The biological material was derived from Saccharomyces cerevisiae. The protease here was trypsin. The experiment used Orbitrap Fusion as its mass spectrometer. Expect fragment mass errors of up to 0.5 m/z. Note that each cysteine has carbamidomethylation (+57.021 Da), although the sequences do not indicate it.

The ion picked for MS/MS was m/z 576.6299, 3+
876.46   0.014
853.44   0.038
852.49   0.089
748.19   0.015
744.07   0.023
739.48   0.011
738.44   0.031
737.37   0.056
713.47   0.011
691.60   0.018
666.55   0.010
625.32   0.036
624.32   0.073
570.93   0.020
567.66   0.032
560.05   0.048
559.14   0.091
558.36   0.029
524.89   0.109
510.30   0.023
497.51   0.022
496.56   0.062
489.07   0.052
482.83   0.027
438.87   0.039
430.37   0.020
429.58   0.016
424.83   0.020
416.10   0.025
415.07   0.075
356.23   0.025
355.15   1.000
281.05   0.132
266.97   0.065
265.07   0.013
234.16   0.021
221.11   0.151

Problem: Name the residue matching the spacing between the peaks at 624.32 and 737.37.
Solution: Measured gap 113.05 versus residue mass 113.08: a match to leucine or isoleucine (L/I).

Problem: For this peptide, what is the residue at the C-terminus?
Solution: Lysine, written K.

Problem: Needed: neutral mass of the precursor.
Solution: First m/z − 1.00728, then × 3: 1726.868 Da.

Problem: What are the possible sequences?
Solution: LKHYNGYDINYISK
Estimated probability: 0.99
Other possibilities: n/a

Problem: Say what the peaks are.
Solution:
| m/z | ion |
|---|---|
| 234.16 | y2 |
| 510.30 | y4 |
| 624.32 | y5 |
| 737.37 | y6 |
| 852.49 | y7 |
| 744.07 | y12++ |
| 876.46 | b7 |
| 438.87 | b7++ |
| 625.32 | y5 13C |
| 738.44 | y6 13C |
| 853.44 | y7 13C |

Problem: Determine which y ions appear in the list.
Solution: y2, y4, y5, y6, y7 and y12.

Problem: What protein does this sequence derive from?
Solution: SWI/SNF chromatin-remodeling complex subunit SWI1 (SWI1, P09547), residues 671 to 684.